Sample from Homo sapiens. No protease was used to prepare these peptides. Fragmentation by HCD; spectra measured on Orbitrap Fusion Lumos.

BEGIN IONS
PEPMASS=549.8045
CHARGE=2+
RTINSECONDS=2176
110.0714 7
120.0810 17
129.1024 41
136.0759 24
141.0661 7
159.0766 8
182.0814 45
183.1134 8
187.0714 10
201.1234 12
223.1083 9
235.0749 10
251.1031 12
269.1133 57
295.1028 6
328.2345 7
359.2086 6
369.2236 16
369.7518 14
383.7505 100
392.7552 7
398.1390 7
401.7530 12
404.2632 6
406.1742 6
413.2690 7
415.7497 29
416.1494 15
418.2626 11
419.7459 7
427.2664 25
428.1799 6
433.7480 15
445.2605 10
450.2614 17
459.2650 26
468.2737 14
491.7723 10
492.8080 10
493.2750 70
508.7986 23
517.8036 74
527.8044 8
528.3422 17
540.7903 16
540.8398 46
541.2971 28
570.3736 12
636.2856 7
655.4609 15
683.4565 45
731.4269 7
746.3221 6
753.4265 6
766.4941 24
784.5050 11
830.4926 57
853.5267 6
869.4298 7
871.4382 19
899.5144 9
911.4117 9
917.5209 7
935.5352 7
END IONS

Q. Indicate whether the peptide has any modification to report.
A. Yes; oxidation on M7.

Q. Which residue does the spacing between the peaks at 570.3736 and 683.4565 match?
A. They sit 113.0829 apart, and that matches leucine or isoleucine (L/I) (residue mass 113.0841).

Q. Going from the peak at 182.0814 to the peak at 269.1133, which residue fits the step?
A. They sit 87.0319 apart, and that matches serine (S) (residue mass 87.0320).

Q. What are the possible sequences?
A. VKRVSIM[Oxidation]SY
Confidence: very high, 99%

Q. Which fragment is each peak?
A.
136.0759 imm. Y
182.0814 y1
251.1031 y2-18
269.1133 y2
398.1390 y3-18
415.7497 b7^2
416.1494 y3
450.2614 b8-18^2
459.2650 b8^2
517.8036 p-64^2
570.3736 b5
655.4609 a6
683.4565 b6
766.4941 b7-64
830.4926 b7
853.5267 b8-64
871.4382 y7
899.5144 b8-18
917.5209 b8
935.5352 y8-64

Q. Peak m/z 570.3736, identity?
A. The ion b5 accounts for m/z 570.3736: the first 5 residues (VKRVS), charge 1+.

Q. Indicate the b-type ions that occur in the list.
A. b5, b6, b7 and b8.